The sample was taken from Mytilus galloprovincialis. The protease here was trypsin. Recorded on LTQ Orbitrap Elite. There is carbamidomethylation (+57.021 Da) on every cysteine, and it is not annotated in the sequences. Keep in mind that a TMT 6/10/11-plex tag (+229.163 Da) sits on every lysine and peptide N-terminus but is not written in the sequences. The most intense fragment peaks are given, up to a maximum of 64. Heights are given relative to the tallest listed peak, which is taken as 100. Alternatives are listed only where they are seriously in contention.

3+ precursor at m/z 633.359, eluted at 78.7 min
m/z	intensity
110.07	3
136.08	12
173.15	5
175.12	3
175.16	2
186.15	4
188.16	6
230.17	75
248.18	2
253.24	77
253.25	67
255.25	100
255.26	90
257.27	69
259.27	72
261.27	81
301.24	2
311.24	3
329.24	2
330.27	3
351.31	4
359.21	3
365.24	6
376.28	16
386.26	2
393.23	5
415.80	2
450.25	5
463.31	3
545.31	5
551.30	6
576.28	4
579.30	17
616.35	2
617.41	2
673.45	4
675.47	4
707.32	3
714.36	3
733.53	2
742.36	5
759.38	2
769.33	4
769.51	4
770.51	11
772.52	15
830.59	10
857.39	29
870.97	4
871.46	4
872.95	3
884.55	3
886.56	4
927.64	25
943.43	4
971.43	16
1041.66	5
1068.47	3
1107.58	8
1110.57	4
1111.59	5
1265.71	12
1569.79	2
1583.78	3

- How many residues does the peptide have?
  The peptide is 10 residues long.

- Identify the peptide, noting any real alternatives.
  YGEYDNPPKK (0.99)

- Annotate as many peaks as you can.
  intact tag 230.17 | b5 857.39 | y4 927.64 | b3 579.30 | b6 971.43 | y1 376.28 | imm(Y) 136.08 | y3 830.59 | a1 365.24 | a3 551.30 | b4 742.36 | b1 393.23 | b2 450.25 | a4 714.36 | y2 733.53 | y3++ 415.80